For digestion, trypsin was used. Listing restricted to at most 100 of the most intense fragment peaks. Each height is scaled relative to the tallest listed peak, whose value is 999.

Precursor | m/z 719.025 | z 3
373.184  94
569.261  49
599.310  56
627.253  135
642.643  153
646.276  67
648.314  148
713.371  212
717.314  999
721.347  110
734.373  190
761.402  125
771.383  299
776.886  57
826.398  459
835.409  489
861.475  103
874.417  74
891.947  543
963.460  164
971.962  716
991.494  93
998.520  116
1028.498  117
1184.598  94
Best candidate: VLC[Carbamidomethyl]LQDEIADHTLK[Succinyl]MLR
ID confidence: 65%
Also possible: something unlisted (prob. 35%)
Precursor neutral mass: 2154.053 Da
Identified fragments:
861.475 → y6
998.520 → y7 +H
1184.598 → y9 +AD
771.383 → y12(2+) +DEI
835.409 → y13(2+) +Q
891.947 → y14(2+) +L
971.962 → y15(2+) +C[Carbamidomethyl]
648.314 → y15(3+)
1028.498 → y16(2+) +L
373.184 → b3 +VLC[Carbamidomethyl]
826.398 → y13-H2O(2+)
963.460 → y15-NH3(2+)
713.371 → prec-NH3(3+)